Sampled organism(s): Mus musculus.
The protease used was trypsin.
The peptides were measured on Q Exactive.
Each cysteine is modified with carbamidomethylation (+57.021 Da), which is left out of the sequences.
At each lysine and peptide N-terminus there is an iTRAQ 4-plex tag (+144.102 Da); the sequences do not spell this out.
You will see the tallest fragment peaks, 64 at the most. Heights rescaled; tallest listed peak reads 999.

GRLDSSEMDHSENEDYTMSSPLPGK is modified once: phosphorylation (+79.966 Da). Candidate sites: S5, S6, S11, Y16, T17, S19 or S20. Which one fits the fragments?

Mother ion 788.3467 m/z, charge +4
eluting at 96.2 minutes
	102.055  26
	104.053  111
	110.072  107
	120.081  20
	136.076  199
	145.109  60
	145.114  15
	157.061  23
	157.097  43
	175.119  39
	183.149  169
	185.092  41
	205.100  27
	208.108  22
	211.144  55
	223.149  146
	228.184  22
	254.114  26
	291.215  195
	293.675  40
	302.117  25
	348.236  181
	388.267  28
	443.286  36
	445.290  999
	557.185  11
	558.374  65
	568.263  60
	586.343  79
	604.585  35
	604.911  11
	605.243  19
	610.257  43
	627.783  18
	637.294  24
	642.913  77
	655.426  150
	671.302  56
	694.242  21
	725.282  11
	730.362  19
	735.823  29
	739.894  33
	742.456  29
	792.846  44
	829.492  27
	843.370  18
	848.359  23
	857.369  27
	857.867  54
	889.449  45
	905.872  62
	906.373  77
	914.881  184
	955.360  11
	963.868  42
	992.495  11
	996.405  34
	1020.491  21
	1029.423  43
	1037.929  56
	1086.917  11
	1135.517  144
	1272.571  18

Evidence: b9^2 at 568.263, b7 at 889.449 and b9 at 1135.517. Fits S11. Does not fit S6. Take b15^3 at 642.913 and b15^2 at 963.868: this evidence fits S11 and not Y16. Supporting ion data: b9^2 at 568.263, b7 at 889.449 and b9 at 1135.517. Fit: S11, not S5. The position is S11, as in GRLDSSEMDHS(+79.97)ENEDYTMSSPLPGK.

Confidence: 0.99
Fragment annotation: y1 291.215 | y2 348.236 | y3 445.290 | y3^2 223.149 | y4 558.374 | y5 655.426 | y6 742.456 | y7 829.492 | b4 586.343 | b4^2 293.675 | b7 889.449 | b8 1020.491 | b9 1135.517 | b9^2 568.263 | b10 1272.571 | b15^2 963.868 | b15^3 642.913 | b10-H2O^2 627.783 | b11-H3PO4^2 671.302 | b12-H3PO4^2 735.823 | b13-H3PO4^2 792.846 | b14-H3PO4^2 857.369 | b15-H3PO4^2 914.881 | b15-NH3^2 955.360 | b16-H3PO4^2 996.405 | b17-H2O^2 1086.917 | a8 992.495 | internal-SP-CO 157.097 | internal-PL-CO 183.149 | internal-SP 185.092 | internal-PL 211.144 | imm. E 102.055 | imm. M 104.053 | imm. H 110.072 | imm. Y 136.076 | cleaved tag 145.109 | b14-H3PO4^2 M+1 857.867